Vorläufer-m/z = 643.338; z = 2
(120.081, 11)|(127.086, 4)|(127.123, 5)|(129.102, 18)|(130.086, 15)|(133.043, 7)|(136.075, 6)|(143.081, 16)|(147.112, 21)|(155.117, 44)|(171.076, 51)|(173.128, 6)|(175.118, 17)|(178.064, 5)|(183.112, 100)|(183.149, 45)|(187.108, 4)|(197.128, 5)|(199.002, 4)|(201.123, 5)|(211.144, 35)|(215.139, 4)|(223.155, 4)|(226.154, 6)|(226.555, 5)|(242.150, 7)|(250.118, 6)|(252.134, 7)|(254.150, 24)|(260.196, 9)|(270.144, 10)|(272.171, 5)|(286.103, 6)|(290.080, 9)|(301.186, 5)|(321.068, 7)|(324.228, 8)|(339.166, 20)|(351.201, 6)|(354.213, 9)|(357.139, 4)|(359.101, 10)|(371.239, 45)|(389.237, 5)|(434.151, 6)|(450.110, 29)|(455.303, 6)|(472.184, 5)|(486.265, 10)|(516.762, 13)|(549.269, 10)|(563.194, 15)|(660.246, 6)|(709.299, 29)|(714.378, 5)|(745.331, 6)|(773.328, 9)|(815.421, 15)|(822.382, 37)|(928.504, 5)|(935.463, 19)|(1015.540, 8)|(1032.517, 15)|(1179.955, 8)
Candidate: [+26.0157]-VGAPLIC[+57.0215]C[+57.0215]EIK, probability 85%
Modifications: an acetaldehyde adduct on the N-terminus, carbamidomethylation on C7 and carbamidomethylation on C8
Cleavages seen: 9 of 10
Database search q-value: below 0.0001
Protein's organism: Homo sapiens
Neutral mass: 1284.661 Da
Stretches of unproven order: V1-G2
Fragment assignments: y1+ (147.11); y2+ (260.20); y3+ (389.24); y4+ (549.27); y5+ (709.30); y6+ (822.38); y7+ (935.46); y8+ (1032.52); y8++ (516.76); b2+ (183.11); b3+ (254.15); b4+ (351.20); y1-H2O+ (129.10); y1-NH3+ (130.09); a2+ (155.12); a3+ (226.15); internal-PLI (324.23); internal-IC[+57.0215]C[+57.0215] (434.15); internal-C[+57.0215]C[+57.0215]E (450.11); internal-IC[+57.0215]C[+57.0215]E (563.19); internal-PLIC[+57.0215]C[+57.0215]E (773.33); imm C(cam) (133.04)

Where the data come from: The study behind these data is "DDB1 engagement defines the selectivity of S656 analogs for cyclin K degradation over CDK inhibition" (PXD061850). This sample is of Homo sapiens origin. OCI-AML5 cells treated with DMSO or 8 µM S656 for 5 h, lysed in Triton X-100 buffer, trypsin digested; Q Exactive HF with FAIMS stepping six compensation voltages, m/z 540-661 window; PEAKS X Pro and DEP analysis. Conditions of this sample: strain: OCI-AML5; material: cells. Digest: trypsin. Fragment spectra were generated by HCD and measured on Q Exactive HF.